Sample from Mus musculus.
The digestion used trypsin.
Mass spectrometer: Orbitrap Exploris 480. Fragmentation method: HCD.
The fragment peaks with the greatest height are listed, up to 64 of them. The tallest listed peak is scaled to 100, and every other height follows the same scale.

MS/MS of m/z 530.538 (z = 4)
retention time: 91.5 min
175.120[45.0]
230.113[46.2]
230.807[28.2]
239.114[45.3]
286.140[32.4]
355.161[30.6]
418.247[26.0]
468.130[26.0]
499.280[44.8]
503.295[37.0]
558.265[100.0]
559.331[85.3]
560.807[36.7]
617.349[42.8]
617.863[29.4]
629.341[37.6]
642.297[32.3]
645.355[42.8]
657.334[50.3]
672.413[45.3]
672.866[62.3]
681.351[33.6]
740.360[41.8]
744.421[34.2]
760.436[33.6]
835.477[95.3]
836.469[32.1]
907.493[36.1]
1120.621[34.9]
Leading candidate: HTGYVVTQLDGLYLGAQKR
Match probability: 99%
Modifications: none
Explained intensity: 65%
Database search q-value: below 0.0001
Protein match: Phospholipase B-like 1 (Plbd1, Q8VCI0)
Location: 162-180
Organism: Mus musculus
Precursor neutral mass: 2118.123 Da
Order not shown by the fragments: H1-T2, G3-V5, T7-Q8, G11-L12, G15-K18
Peaks accounted for: 175.120 -> y1+, 559.331 -> y5+, 672.413 -> y6+, 835.477 -> y7+, 418.247 -> y7++, 503.295 -> y9++, 1120.621 -> y10+, 560.807 -> y10++, 617.349 -> y11++, 239.114 -> b2+, 558.265 -> b5+, 657.334 -> b6+, 672.866 -> y12-NH3++, 629.341 -> a6+, 230.113 -> int(TQ), 286.140 -> int(LDG)